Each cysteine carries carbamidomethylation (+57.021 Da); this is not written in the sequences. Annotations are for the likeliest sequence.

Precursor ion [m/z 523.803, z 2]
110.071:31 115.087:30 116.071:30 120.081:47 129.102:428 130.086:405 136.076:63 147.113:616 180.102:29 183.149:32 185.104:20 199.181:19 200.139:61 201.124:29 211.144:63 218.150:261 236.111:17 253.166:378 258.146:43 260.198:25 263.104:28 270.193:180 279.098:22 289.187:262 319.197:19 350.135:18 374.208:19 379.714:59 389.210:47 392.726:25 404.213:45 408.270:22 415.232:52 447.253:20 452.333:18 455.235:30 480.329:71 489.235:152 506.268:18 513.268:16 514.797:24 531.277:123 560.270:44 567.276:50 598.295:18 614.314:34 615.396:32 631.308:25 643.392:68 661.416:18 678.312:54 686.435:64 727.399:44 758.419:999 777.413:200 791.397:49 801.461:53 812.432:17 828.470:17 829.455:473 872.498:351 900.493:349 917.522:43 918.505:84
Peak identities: [(129.102, "y1-H2O"), (130.086, "y1-NH3"), (136.076, "imm. Y"), (147.113, "y1"), (183.149, "int. PL-CO"), (200.139, "y2-H2O"), (201.124, "y2-NH3"), (211.144, "int. PL"), (218.150, "y2"), (253.166, "b2-NH3"), (270.193, "b2"), (279.098, "int. YD"), (289.187, "y3"), (350.135, "int. YDA"), (374.208, "int. PLY"), (379.714, "b6++"), (389.210, "y7++"), (404.213, "y4"), (415.232, "b7++"), (452.333, "a4"), (480.329, "b4"), (489.235, "int. PLYD"), (514.797, "precursor-H2O++"), (560.270, "int. PLYDA"), (567.276, "y5"), (615.396, "a5"), (631.308, "int. PLYDAA"), (643.392, "b5"), (758.419, "b6"), (777.413, "y7"), (801.461, "a7"), (812.432, "b7-NH3"), (829.455, "b7"), (872.498, "a8"), (900.493, "b8")]
Candidate: LRPLYDAAK [near certain, 99%]
Mods: none
Monoisotopic mass: 1045.5920 Da
Intensity explained: 85%
Backbone bonds with an ion: 6 of 8
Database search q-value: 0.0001
Neutral mass: 1045.591 Da
Residues whose order the peaks leave open: L1-R2, P3-L4
Probable co-eluting peptide: SGIIM(+15.99)PDTAK (2+, m/z 524.77): b3 258.146, y3 319.197, y5 531.277, y6 678.312, y7 791.397

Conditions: Protease used: trypsin. Tandem mass spectra were obtained on Orbitrap Exploris 480 by means of HCD fragmentation.